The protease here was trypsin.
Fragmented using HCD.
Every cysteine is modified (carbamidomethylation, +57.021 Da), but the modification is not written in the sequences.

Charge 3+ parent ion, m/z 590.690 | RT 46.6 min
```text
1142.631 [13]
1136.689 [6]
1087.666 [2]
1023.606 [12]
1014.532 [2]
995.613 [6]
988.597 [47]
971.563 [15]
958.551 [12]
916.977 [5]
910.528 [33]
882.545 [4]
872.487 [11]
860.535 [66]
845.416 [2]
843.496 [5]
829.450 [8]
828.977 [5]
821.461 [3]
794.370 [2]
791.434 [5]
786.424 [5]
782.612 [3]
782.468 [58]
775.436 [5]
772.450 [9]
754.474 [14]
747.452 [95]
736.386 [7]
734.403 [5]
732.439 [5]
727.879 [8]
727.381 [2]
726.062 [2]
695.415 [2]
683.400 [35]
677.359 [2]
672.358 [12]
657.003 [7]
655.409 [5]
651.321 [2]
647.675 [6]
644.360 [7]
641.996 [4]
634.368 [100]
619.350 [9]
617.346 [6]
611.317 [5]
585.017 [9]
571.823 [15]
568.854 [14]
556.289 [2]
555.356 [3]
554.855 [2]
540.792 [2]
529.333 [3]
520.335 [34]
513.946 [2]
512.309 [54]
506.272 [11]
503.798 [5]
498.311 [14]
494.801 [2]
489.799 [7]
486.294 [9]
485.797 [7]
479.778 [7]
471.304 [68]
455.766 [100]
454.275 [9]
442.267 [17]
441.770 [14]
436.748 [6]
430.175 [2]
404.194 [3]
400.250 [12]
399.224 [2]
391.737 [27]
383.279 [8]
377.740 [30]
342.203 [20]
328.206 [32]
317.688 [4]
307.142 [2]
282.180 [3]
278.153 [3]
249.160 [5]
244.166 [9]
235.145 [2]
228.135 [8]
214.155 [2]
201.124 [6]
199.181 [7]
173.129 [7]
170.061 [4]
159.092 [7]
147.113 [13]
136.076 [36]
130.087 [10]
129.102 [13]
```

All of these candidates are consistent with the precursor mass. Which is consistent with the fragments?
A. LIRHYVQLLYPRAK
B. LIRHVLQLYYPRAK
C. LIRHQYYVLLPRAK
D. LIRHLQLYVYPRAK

Answer: A
Number of matched b and y ions: 22 for A, 14 for B, 6 for C and 10 for D.

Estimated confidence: 0.99
Interpreted peaks:
m/z 147.11: y1 +K
m/z 471.30: y4 +PRA
m/z 634.37: y5 +Y
m/z 317.69: y5++
m/z 747.45: y6 +L
m/z 860.54: y7 +L
m/z 988.60: y8 +Q
m/z 494.80: y8++
m/z 1087.67: y9 +V
m/z 772.45: y12++ +RHY
m/z 383.28: b3 +LIR
m/z 520.34: b4 +H
m/z 683.40: b5 +Y
m/z 342.20: b5++
m/z 782.47: b6 +V
m/z 391.74: b6++
m/z 910.53: b7 +Q
m/z 455.77: b7++
m/z 1023.61: b8 +L
m/z 512.31: b8++
m/z 1136.69: b9 +L
m/z 568.85: b9++
m/z 129.10: y1-H2O
m/z 130.09: y1-NH3
m/z 201.12: y2-NH3
m/z 454.28: y4-NH3
m/z 617.35: y5-NH3
m/z 971.56: y8-NH3
m/z 503.80: b8-NH3++
m/z 199.18: a2
m/z 655.41: a5
m/z 754.47: a6
m/z 995.61: a8
m/z 585.02: p-NH3+++
m/z 228.14: int(VQ)
m/z 136.08: Imm-Y